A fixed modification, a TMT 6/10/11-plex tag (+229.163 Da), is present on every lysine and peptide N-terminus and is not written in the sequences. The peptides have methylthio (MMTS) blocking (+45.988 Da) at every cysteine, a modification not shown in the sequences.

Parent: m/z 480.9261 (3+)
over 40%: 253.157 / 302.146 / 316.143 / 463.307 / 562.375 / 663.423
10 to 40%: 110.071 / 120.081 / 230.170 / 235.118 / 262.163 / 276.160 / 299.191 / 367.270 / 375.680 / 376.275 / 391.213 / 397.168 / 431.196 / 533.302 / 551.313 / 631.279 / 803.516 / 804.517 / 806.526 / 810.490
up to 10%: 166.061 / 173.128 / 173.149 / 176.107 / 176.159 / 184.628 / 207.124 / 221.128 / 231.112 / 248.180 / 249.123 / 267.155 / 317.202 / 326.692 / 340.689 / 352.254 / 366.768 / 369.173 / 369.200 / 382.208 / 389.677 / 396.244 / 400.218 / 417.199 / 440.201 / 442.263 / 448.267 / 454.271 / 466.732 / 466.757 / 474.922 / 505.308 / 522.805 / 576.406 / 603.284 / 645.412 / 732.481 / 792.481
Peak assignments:
110.071 → imm. H
120.081 → imm. F
207.124 → int PH-CO
221.128 → int FT-CO
230.170 → tag ion
231.112 → int FT-H2O
235.118 → int PH
249.123 → int FT
267.155 → b3-H3PO4++
316.143 → b3++
340.689 → b4-H3PO4++
369.173 → a1
376.275 → y1
389.677 → b4++
391.213 → b5-H3PO4++
396.244 → b2-H3PO4
397.168 → b1
431.196 → b5-H2O++
440.201 → b5++
448.267 → p-H3PO4+++
463.307 → y2
474.922 → p-H2O+++
522.805 → y7++
533.302 → b3-H3PO4
562.375 → y3
603.284 → a3
631.279 → b3
645.412 → y4-H2O
663.423 → y4
792.481 → y5-H2O
810.490 → y5
Best match: S(ph)PHFTVSK
Est. probability: 0.99
Other contenders: none
Mods: phosphorylation on S1
Precursor error: -1.0 ppm
Backbone bonds with an ion: 6 of 7
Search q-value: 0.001
Protein match: Titin (Ttn, A2ASS6)
Protein's organism: Mus musculus
Measured neutral mass: 1439.756 Da
Order not fixed by the main ion series: P2-H3

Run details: This sample is of Mus musculus origin. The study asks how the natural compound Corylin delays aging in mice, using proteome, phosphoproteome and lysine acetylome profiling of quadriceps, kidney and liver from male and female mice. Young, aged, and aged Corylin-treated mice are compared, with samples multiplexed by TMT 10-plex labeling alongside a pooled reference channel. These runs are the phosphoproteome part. Experimental condition: strain: C57BL/6J; material: quadriceps muscle; extract: TiO2 phosphopeptide enrichment (acetyl-lysine flow-through); sex: female; mixed groups: young, aged, aged + Corylin, pooled reference. Cleaved with trypsin. Data were collected on Orbitrap Fusion Lumos.